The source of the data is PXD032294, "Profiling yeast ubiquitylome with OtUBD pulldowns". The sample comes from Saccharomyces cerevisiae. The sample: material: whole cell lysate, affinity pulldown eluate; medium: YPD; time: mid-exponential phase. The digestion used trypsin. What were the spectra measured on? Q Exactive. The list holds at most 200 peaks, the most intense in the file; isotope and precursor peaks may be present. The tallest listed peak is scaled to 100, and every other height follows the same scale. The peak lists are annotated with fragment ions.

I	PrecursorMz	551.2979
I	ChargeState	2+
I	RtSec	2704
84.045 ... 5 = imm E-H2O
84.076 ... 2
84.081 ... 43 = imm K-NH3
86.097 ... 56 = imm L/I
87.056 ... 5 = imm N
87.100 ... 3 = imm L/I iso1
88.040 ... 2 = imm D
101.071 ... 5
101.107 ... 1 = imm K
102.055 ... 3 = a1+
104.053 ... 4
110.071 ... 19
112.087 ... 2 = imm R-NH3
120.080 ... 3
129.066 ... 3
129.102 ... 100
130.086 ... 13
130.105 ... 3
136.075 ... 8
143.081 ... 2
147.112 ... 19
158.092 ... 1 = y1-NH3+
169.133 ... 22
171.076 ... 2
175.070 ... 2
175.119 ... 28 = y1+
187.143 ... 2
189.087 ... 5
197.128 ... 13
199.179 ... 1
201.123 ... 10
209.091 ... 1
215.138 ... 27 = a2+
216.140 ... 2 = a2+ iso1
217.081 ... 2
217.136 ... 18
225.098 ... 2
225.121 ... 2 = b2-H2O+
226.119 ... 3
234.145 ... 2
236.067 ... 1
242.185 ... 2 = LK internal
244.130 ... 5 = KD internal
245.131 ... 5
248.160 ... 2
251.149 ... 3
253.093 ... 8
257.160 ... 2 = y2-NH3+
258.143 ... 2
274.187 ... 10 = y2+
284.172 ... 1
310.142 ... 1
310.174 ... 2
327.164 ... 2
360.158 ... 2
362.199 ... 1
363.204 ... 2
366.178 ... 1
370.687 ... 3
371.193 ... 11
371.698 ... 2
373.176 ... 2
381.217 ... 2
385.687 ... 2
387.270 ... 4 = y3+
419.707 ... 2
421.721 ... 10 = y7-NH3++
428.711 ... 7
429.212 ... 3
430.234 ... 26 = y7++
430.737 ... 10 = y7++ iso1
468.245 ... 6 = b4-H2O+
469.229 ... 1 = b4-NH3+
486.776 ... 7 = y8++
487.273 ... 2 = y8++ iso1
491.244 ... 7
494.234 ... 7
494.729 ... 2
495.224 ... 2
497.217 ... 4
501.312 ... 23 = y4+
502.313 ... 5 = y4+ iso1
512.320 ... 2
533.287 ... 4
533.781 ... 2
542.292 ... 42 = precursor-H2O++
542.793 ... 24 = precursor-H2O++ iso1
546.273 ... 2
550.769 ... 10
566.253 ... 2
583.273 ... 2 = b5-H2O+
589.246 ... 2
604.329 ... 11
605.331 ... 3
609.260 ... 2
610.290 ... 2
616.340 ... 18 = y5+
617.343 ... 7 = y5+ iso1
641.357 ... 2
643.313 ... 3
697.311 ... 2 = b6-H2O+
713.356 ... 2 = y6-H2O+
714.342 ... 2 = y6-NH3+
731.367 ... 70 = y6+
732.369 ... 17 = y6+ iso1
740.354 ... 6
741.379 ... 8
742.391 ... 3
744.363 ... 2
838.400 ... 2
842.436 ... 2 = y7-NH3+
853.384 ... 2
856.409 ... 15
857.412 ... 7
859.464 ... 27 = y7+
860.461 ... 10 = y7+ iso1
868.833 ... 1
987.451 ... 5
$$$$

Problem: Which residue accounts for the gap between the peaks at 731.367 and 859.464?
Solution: gap=128.097; residue=lysine (K); residue mass=128.095

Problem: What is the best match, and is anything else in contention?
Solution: ELKDDNIVR, probability 0.99
Probably co-isolated: LMDHLENTK [z=2] - y1+ 147.112, b2+ 245.131, y2+ 248.160, b3+ 360.158, y4+ 491.244, b4+ 497.217, y5+ 604.329, b7+ 853.384, y7+ 856.409, y8+ 987.451